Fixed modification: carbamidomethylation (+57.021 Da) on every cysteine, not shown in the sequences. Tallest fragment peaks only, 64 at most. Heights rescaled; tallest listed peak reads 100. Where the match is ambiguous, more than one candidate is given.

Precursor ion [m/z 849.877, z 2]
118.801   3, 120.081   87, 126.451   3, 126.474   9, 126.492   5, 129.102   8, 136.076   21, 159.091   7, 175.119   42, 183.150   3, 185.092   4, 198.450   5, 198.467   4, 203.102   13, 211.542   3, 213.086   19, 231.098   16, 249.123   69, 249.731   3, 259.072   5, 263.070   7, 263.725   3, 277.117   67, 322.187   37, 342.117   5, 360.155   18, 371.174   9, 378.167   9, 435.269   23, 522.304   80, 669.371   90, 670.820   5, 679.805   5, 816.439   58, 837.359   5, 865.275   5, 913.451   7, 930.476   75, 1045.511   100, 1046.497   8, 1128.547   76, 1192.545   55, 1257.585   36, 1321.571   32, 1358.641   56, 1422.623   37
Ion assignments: y1 +R at 175.12; y2 +F at 322.19; y3 +L at 435.27; y4 +S at 522.30; y5 +F at 669.37; y6 +F at 816.44; y7 +N at 930.48; y8 +D at 1045.51; y9 +M[+15.9949] at 1192.55; y10 +E at 1321.57; y11 +T at 1422.62; b2 +FE at 277.12; b3 +T at 378.17; y7-NH3 at 913.45; y9-CH4SO at 1128.55; y10-CH4SO at 1257.59; y11-CH4SO at 1358.64; b3-H2O at 360.16; a2 at 249.12; internal-ET-CO at 203.10; internal-ET-H2O at 213.09; internal-ET at 231.10; internal-M[+15.9949]D at 263.07; imm F at 120.08
Candidate sequences:
* FETEM[+15.9949]DNFFSLFR (99%)
Chemical formula: C78H107N17O24S
Calculated mass: 1697.7396 Da
Share of listed intensity explained: 90%
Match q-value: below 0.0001
Measured neutral mass: 1697.739 Da
Specificity: one end was not made by the enzyme
Stretches of unproven order: F1-E2

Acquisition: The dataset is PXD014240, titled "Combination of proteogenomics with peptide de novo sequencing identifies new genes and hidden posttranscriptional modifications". Sample organism: Sordaria macrospora. Recorded for this sample: strain: R19027 (wild type); genotype: wild type; genome: PRJNA391581; material: mycelium; time: 7 days; medium: BMM liquid medium; method: trypsin digestion, pH 8. The proteins had been digested by trypsin.